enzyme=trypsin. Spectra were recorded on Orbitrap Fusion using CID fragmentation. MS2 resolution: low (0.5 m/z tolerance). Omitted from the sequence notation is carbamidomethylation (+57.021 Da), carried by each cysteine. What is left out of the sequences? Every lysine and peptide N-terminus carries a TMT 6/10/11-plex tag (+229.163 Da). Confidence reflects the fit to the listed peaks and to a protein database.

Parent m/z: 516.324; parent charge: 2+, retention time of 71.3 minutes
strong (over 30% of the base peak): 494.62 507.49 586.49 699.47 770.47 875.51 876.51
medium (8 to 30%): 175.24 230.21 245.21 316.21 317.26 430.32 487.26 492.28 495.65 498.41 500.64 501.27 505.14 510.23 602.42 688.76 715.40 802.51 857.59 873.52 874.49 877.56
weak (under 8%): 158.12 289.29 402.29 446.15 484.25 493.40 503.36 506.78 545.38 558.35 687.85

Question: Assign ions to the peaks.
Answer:
  175.24 y(1)
  545.38 y(5)
  602.42 y(6)
  715.40 y(7)
  317.26 b(1)
  430.32 b(2)
  487.26 b(3)
  586.49 b(4)
  699.47 b(5)
  770.47 b(6)
  857.59 b(7)
  158.12 y(1)-NH3
  245.21 y(2)-NH3
  316.21 y(3)-NH3
  289.29 a(1)
  402.29 a(2)
  558.35 a(4)
  507.49 precursor-H2O(2+)

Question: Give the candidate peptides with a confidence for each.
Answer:
#1 SLGVIASR: near certain

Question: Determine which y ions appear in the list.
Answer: y1, y5, y6 and y7.

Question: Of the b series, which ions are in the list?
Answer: b1, b2, b3, b4, b5, b6 and b7.

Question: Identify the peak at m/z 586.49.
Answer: The peak at m/z 586.49 is assigned to b(4), which represents the first 4 residues (SLGV), charge 1+.